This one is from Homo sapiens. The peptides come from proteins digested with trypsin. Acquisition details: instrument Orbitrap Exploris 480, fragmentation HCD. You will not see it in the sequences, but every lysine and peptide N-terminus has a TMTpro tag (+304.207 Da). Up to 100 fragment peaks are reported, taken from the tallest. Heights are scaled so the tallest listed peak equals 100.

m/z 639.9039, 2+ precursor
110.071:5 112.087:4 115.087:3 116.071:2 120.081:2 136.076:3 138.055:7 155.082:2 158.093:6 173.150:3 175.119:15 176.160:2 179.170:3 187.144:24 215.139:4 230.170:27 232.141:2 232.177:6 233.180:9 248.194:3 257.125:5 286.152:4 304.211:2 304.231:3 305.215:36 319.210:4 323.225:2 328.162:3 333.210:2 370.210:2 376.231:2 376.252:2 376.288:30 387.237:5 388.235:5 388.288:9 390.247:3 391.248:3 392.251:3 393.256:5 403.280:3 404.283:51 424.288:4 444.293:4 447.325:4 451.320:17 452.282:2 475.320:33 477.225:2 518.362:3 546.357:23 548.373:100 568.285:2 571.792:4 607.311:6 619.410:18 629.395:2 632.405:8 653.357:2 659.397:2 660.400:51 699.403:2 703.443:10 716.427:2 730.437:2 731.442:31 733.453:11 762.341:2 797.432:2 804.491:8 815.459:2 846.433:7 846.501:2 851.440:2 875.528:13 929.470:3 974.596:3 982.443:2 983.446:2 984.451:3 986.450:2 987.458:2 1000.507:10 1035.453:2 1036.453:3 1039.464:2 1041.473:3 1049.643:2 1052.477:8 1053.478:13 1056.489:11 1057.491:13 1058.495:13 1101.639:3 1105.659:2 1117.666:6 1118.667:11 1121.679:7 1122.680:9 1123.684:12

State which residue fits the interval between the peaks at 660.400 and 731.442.
The observed gap, 71.042, agrees with the residue mass of alanine (A), 71.037.

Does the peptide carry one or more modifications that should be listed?
No modification to report.

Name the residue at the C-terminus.
Lysine (K)

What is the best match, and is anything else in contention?
#1 VAANAPK [firm, 99%]

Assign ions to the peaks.
  451.320 y1
  548.373 y2
  619.410 y3
  733.453 y4
  804.491 y5
  875.528 y6
  404.283 b1
  475.320 b2
  546.357 b3
  660.400 b4
  731.442 b5
  716.427 y4-17
  376.288 a1
  447.325 a2
  518.362 a3
  632.405 a4
  703.443 a5
  257.125 int AAN
  328.162 int AANA
  305.215 whole tag

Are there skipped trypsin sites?
None were missed.

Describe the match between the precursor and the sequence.
Theory gives m/z 639.9049; the error is then -1.6 ppm.

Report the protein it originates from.
Clathrin heavy chain 1 (CLTC, Q00610), residues 383 to 389.

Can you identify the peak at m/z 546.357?
m/z 546.357 corresponds to b3, i.e. the first 3 residues (VAA), charge 1+.